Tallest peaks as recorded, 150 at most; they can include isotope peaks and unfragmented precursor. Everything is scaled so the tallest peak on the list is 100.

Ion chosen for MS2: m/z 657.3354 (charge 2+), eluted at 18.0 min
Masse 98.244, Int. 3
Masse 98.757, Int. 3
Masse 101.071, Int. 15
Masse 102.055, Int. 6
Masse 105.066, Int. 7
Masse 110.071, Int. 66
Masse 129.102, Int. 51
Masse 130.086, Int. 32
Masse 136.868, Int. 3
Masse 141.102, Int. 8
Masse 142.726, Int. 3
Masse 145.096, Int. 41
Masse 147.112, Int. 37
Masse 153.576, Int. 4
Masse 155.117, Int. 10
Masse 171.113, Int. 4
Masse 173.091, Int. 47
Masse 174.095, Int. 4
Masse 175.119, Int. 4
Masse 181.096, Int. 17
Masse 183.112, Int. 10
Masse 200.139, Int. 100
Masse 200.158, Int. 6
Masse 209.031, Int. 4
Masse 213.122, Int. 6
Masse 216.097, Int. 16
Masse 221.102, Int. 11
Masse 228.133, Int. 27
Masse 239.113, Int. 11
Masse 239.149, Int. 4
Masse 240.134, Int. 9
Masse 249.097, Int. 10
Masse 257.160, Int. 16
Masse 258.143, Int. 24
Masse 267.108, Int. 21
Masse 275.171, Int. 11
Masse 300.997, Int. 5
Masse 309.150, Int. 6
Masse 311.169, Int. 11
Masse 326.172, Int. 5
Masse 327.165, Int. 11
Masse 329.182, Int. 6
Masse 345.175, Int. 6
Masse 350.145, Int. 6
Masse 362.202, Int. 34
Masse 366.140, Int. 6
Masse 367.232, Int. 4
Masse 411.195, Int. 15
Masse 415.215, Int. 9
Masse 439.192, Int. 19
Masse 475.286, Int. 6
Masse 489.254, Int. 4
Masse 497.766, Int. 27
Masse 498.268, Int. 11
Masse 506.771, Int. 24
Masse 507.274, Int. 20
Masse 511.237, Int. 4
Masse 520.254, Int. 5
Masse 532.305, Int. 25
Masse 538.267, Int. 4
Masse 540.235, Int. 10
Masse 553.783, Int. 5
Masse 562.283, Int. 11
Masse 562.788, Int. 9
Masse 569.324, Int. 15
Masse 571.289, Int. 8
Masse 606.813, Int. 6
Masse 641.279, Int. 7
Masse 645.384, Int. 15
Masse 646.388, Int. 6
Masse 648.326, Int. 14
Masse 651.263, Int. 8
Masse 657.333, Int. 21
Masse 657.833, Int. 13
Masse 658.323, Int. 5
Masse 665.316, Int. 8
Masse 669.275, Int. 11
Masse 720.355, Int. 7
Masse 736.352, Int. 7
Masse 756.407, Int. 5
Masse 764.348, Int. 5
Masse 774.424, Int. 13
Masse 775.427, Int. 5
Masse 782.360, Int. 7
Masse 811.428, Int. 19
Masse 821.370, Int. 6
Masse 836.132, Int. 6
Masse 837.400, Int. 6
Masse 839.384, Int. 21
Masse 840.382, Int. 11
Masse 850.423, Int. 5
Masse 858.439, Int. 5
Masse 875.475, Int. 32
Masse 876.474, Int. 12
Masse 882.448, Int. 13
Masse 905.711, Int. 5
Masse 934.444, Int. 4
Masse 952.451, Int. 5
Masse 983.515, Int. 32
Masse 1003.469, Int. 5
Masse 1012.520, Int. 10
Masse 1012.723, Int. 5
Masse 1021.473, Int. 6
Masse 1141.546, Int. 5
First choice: TAEHTELGLSQK
Confidence: 0.99
Modifications: none | Elemental formula: C55H92N16O21 | Theoretical neutral mass: 1312.6623 Da | Share of listed intensity explained: 67% | Bond coverage: 11 of 11 | Taxon: Nitrospira moscoviensis | Precursor neutral mass: 1312.656 Da | Residues the ladder does not order: none
Annotated peaks:
ion	m/z
imm(Q)	101.07
imm(E)	102.06
imm(H)	110.07
y1-H2O	129.10
y1-NH3	130.09
a2	145.10
y1	147.11
int(LG)	171.11
b2	173.09
b2 M+1	174.10
int(SQ)	216.10
int(HT-H2O)	221.10
int(HT)	239.11
int(EH-H2O)	249.10
y2-H2O	257.16
y2-NH3	258.14
int(EH)	267.11
y2	275.17
int(LSQ-H2O)	311.17
int(LSQ)	329.18
y3-NH3	345.18
y3	362.20
b8-H2O^2+	411.20
b4	439.19
y4	475.29
y9-H2O^2+	497.77
y9-H2O^2+ M+1	498.27
y9^2+	506.77
y9^2+ M+1	507.27
b10^2+	520.25
y5	532.31
b5	540.24
y10-H2O^2+	562.28
y10-H2O^2+ M+1	562.79
y10^2+	571.29
y11^2+	606.81
y6	645.38
y6 M+1	646.39
precursor-H2O^2+	648.33
b6-H2O	651.26
precursor^2+	657.33
precursor^2+ M+1	657.83
b6	669.28
y7-H2O	756.41
b7-H2O	764.35
y7	774.42
y7 M+1	775.43
b7	782.36
b8-H2O	821.37
b8	839.38
b8 M+1	840.38
y8-NH3	858.44
y8	875.48
y8 M+1	876.47
b9-H2O	934.44
b9	952.45
y9	1012.52
b10-H2O	1021.47

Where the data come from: The origin of the sample is Nitrospira moscoviensis. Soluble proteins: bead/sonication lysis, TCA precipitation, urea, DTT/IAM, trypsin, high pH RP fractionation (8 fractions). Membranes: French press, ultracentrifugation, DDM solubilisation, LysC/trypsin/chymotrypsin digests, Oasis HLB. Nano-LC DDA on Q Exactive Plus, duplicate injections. Protein digestion was performed with trypsin.